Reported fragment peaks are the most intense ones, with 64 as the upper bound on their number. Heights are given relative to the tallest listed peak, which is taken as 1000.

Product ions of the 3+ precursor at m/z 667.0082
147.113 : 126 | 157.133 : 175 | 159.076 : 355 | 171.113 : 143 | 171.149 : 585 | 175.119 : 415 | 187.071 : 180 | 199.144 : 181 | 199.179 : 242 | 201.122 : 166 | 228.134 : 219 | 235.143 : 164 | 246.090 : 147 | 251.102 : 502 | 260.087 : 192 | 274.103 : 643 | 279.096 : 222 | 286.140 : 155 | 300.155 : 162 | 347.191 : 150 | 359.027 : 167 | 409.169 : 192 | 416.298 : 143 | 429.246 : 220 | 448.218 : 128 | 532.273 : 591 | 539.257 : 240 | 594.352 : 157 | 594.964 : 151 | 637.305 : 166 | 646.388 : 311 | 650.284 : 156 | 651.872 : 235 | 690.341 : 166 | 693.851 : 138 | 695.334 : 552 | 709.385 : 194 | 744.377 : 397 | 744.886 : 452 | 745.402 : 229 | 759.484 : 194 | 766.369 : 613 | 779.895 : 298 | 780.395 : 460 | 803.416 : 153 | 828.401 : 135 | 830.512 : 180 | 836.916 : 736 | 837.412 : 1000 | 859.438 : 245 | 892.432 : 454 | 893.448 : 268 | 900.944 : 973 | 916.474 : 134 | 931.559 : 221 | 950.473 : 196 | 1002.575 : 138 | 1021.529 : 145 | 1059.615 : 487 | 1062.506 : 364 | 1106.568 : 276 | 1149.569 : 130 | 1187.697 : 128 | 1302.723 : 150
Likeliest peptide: VVQNATLTEQLLQYSNR with a sodium ion in place of a proton (+21.982 Da); the site is not settled
Estimated confidence: probable, 90%
Alternatives: nothing close
From protein: Septation ring formation regulator EzrA (ezrA, Q8DTQ3); Location: 498-514; Observed mass: 1998.003 Da
Assignments: 837.412: y_14(2+) isotope; 900.944: y_15(2+); 836.916: y_14(2+); 171.149: a_2; 780.395: y_6; 892.432: y_15-17(2+); 175.119: y_1; 744.377: y_12(2+); 779.895: y_13(2+); 539.257: y_4; 950.473: y_16(2+); 709.385: b_7-17; 199.144: b_2; 637.305: y_10(2+); 650.284: y_5-17; 1021.529: y_8; 693.851: y_11(2+); 828.401: y_14-17(2+)

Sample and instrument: This sample is of Streptococcus mutans serotype C origin. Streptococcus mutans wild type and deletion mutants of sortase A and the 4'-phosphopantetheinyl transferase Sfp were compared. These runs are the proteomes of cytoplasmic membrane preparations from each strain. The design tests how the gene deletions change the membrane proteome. Experimental condition: material: cytoplasmic membrane; medium: Terleckyj defined medium; genotype: wild type. Protease used: trypsin. The data come from Q Exactive HF.